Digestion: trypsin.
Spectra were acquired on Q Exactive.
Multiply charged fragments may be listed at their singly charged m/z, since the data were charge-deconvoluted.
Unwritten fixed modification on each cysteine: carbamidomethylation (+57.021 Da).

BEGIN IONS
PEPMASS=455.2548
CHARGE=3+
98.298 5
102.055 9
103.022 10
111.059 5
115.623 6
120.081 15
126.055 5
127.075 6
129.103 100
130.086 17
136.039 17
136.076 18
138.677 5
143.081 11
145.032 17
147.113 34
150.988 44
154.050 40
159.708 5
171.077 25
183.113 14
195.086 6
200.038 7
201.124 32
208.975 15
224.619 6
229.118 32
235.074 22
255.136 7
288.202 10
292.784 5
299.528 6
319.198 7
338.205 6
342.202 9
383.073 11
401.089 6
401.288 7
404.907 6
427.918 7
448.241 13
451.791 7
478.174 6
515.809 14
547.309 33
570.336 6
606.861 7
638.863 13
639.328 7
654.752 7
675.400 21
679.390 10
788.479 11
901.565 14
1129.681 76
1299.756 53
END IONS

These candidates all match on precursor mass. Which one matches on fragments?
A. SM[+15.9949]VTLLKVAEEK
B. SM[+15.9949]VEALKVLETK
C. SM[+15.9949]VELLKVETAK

Candidate C: SM[+15.9949]VELLKVETAK. Ion types: b and y; matched: 5 for A, 6 for B and 13 for C.

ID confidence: 0.99
Annotated peaks: imm E = 102.06 | y1-H2O = 129.10 | y1-NH3 = 130.09 | y1 = 147.11 | b2-CH4SO = 171.08 | y2-NH3 = 201.12 | y4²⁺ = 224.62 | b2 = 235.07 | y3 = 319.20 | y6²⁺ = 338.21 | internal VEL = 342.20 | y4 = 448.24 | y9²⁺ = 515.81 | y5 = 547.31 | y11-CH4SO²⁺ = 606.86 | y11²⁺ = 638.86 | y6 = 675.40 | y7 = 788.48 | y8 = 901.57 | y10 = 1129.68